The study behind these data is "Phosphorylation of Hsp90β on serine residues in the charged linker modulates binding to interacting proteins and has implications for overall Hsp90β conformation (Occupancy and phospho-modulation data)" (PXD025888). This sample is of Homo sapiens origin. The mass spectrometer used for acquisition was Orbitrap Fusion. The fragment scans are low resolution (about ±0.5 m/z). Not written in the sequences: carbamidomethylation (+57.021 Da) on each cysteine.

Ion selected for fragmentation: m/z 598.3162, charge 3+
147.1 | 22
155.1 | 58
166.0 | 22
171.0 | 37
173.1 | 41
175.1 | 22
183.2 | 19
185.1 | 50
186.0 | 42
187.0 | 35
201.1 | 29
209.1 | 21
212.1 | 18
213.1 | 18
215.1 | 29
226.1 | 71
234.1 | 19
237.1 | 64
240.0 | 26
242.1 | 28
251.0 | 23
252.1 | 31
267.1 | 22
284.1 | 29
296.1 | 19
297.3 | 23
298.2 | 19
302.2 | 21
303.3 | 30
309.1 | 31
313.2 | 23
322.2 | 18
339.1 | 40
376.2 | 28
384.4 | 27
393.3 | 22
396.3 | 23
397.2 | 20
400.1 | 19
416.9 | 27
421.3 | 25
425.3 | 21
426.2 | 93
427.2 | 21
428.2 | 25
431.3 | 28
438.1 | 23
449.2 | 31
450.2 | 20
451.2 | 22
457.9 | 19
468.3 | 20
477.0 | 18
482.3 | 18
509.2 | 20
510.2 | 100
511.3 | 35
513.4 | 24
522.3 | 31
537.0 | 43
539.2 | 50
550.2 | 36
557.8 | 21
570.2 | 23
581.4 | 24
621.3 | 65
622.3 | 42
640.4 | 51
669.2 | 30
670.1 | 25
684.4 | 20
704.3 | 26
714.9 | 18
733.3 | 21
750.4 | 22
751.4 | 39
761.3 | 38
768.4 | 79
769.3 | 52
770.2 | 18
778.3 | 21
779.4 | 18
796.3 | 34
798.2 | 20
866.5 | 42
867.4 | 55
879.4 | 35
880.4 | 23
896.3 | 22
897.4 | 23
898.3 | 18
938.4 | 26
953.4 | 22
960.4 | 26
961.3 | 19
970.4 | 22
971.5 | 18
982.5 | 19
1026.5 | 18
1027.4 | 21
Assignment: VAIHEAM(ox)EQQTISIAK(+8)
Confidence: almost certain
Modifications: oxidation on M7 and a heavy SILAC label on K16 | Formula: C70[13C]6H129N19[15N]2O26S | Precursor error: -0.7 ppm | Source protein: DNA replication licensing factor MCM5 (MCM5, P33992) | Protein positions: 456-471 | Precursor neutral mass: 1791.927 Da | Residues the ladder does not order: V1-A2, H4-E5, M7-E8
What each peak is: 426.2 (y4); 768.4 (y7); 226.1 (y2); 621.3 (b6); 155.1 (y1); 640.4 (y6); 539.2 (y5); 339.1 (y3); 171.0 (b2); 550.2 (b5); 449.2 (b8++ or y8++); 284.1 (b3); 513.4 (y9++ or b9++); 897.4 (b8); 750.4 (y7-H2O); 427.2 (y4 isotope); 209.1 (y2-NH3); 684.4 (b12++); 322.2 (y3-NH3)